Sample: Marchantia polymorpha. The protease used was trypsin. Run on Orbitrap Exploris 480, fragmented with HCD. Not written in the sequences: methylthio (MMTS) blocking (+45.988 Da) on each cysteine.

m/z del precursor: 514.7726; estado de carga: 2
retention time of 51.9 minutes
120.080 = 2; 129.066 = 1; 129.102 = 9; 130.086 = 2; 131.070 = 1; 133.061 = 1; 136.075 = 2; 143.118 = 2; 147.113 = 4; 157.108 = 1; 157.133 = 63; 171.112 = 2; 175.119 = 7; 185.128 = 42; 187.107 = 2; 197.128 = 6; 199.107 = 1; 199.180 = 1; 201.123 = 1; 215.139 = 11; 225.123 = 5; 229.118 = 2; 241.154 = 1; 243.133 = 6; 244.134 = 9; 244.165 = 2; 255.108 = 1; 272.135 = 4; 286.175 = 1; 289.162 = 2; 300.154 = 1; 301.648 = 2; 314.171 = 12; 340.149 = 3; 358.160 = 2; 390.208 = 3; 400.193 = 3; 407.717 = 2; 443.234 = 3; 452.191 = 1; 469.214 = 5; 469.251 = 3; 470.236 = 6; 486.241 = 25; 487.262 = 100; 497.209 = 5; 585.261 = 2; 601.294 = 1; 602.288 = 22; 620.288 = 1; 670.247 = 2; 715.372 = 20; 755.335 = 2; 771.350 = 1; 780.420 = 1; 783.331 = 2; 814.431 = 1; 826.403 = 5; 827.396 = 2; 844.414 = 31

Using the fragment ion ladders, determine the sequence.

A neutral mass of 1027.531 Da follows from the precursor at m/z 514.7726 with charge 2+.

The y series goes from the C-terminus, and its starting value is water plus a proton (19.018):
y1 175.119: +156.101 = R
y2 289.162: +114.043 = N
y3 390.208: +101.046 = T
y4 487.262: +97.054 = P
y5 602.288: +115.026 = D
y6 715.372: +113.084 = L/I
y7 844.414: +129.042 = E
Whole peptide (MH+) minus the last y ion: 184.12 = a mass that would fit A + L/I

Series: b; read from: N-terminus; start: a proton (1.007):
b2 185.128: +184.121 = a mass that would fit A + L/I
b3 314.171: +129.043 = E

Combined: [gap 184.121]ELDPTNR. These steps give only the mass of each gap. Leu and Ile weigh the same, so both are written L.

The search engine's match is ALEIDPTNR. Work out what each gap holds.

Gap 184.121 -> AL (184.121)
Total: 1027.530 Da calculated, 1027.531 Da from the precursor.

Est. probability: 0.99
Assignments: y(1)-H2O+ (157.108), a(2)+ (157.133), int PT-CO (171.112), y(1)+ (175.119), b(2)+ (185.128), int PT (199.107), int ID-CO (201.123), int LE-CO (215.139), int LE-H2O (225.123), int ID (229.118), int LE (243.133), y(4)++ (244.134), y(2)-NH3+ (272.135), a(3)+ (286.175), y(2)+ (289.162), y(5)++ (301.648), b(3)+ (314.171), int EID-H2O (340.149), int EID (358.160), y(3)+ (390.208), y(4)-H2O+ (469.251), y(4)-NH3+ (470.236), y(4)+ (487.262), y(5)-NH3+ (585.261), y(5)+ (602.288), y(6)+ (715.372), y(7)-H2O+ (826.403), y(7)+ (844.414)